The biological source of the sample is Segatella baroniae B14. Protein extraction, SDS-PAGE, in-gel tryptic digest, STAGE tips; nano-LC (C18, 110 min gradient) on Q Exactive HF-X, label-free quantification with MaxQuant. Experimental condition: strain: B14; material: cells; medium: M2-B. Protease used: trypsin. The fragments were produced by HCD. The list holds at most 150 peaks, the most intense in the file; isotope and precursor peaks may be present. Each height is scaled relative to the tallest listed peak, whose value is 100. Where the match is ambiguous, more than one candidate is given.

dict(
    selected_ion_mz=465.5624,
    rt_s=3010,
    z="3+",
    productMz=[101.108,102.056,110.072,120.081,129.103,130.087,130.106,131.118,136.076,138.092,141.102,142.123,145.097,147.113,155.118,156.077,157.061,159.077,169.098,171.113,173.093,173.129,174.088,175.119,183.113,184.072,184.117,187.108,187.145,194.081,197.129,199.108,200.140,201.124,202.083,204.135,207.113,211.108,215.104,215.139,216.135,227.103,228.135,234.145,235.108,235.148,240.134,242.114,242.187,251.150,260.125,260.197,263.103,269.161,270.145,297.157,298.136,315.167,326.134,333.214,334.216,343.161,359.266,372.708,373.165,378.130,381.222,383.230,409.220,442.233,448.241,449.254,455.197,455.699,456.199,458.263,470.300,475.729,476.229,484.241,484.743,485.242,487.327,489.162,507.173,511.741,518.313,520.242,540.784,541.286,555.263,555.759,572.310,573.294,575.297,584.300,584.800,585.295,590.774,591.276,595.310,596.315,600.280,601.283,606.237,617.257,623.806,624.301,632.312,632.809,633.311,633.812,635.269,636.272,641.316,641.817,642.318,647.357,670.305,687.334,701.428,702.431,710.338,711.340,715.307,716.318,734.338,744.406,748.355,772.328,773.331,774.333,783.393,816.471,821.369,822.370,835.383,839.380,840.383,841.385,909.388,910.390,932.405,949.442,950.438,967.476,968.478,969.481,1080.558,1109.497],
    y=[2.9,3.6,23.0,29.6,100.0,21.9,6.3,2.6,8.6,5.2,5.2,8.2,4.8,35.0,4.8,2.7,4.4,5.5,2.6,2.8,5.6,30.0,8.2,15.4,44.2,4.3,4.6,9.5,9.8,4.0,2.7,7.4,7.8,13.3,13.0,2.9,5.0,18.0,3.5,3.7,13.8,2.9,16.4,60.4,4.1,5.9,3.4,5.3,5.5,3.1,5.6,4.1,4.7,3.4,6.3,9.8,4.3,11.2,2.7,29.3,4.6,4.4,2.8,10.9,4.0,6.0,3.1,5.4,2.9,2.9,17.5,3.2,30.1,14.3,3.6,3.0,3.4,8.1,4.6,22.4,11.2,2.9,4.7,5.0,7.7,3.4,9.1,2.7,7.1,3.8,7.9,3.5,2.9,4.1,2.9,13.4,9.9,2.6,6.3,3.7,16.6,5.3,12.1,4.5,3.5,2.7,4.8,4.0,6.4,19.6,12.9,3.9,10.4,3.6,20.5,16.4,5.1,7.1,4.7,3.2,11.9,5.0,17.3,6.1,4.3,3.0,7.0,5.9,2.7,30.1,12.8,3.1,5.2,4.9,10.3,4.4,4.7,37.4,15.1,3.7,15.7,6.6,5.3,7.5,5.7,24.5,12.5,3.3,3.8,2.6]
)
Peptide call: ITASLHGDFYDR
Estimated probability: 0.99
Modified residues: none
Calculated monoisotopic mass: 1393.6626 Da
Precursor mass error: +2.0 ppm
Residues whose order the peaks leave open: I1-T2, F9-D11
Annotation:
455.197	y7^2
772.328	y6
120.081	immonium F
110.072	immonium H
909.388	y7
175.119	y1
455.699	y7^2 13C
773.331	y6 13C
600.280	y4
187.145	a2
136.076	immonium Y
910.390	y7 13C
590.774	y10^2
601.283	y4 13C
715.307	y5
215.139	b2
591.276	y10^2 13C
456.199	y7^2 13C2
511.741	y8^2
774.333	y6 13C2
197.129	b2-H2O
1109.497	y9
Probably co-isolated: LNSLKEDFDVSK [z=3] - y1 147.113, b2 228.135, y2 234.145, b3 315.167, y3 333.214, y4 448.241, y5 595.310, y6 710.338, y7 839.380, y8 967.476, y9 1080.558